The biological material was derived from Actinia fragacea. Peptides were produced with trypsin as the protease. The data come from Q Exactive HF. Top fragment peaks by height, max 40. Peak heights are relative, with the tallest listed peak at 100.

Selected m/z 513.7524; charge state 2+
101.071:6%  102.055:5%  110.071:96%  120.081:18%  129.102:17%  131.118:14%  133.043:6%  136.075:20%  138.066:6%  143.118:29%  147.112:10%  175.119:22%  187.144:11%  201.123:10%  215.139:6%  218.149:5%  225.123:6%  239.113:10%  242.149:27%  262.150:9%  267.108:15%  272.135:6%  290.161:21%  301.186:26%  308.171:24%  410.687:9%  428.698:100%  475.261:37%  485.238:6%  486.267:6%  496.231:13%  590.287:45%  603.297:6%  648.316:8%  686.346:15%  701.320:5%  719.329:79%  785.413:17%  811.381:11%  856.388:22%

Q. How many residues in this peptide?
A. Residue count: 9.

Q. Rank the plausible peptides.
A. GIHEDSVNR
Match confidence: 99%

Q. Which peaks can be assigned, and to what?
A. imm E (102.055) | imm H (110.071) | a_2 (143.118) | y_1 (175.119) | int HE-28 (239.113) | int HE (267.108) | y_2-17 (272.135) | b_3-18 (290.161) | b_3 (308.171) | y_7^2 (428.698) | y_4 (475.261) | y_8^2 (485.238) | y_5 (590.287) | y_6-18 (701.320) | y_6 (719.329) | y_7 (856.388)

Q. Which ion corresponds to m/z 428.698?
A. That's y_7^2 at m/z 428.698, in other words the last 7 residues (HEDSVNR), charge 2+.

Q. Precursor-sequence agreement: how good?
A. The mass error is +1.2 ppm, as the calculated m/z is 513.7518.